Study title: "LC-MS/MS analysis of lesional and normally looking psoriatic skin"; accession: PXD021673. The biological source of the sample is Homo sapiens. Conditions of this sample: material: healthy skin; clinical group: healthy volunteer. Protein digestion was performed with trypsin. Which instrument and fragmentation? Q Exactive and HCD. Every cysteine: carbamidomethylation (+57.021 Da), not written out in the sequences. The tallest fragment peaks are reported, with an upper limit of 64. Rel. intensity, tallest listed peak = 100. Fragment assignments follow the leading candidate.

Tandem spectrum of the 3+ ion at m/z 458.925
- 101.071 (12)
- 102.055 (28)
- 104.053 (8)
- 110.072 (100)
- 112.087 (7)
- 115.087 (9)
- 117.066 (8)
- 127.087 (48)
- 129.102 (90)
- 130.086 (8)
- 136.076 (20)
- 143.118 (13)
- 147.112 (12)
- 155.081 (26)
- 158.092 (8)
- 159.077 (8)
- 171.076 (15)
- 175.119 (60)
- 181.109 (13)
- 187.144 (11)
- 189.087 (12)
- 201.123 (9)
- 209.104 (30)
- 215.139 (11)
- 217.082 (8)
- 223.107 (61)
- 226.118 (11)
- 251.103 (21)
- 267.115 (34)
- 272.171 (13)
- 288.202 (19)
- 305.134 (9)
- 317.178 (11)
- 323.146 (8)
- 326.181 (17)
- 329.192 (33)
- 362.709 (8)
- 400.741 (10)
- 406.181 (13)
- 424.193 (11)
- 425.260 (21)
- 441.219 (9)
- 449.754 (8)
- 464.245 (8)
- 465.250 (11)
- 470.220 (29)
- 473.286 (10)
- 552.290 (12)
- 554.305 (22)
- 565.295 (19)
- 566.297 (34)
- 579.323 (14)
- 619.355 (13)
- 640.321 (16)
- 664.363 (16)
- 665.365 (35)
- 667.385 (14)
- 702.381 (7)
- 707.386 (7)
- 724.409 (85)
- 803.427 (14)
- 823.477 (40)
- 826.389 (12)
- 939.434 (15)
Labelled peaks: y1 = 175.119, y2 = 288.202, y3 = 425.260, y4 = 554.305, y5 = 667.385, y6 = 724.409, y6++ = 362.709, y7 = 823.477, y11++ = 619.355, b2 = 209.104, b3 = 323.146, b4 = 424.193, b5 = 552.290, b6++ = 326.181, y1-NH3 = 158.092, y6-NH3 = 707.386, b3-H2O = 305.134, b4-H2O = 406.181, b6-H2O++ = 317.178, a2 = 181.109, immonium E = 102.055, immonium H = 110.072, immonium R-NH3 = 112.087
Rank 1: HANTKVGLEHLR
Match confidence: 0.99
Modified residues: none; Elemental formula: C59H99N21O17; Theoretical neutral mass: 1373.7528 Da; Share of listed intensity explained: 42%; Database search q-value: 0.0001; Protein's organism: Homo sapiens; Order not fixed by the main ion series: none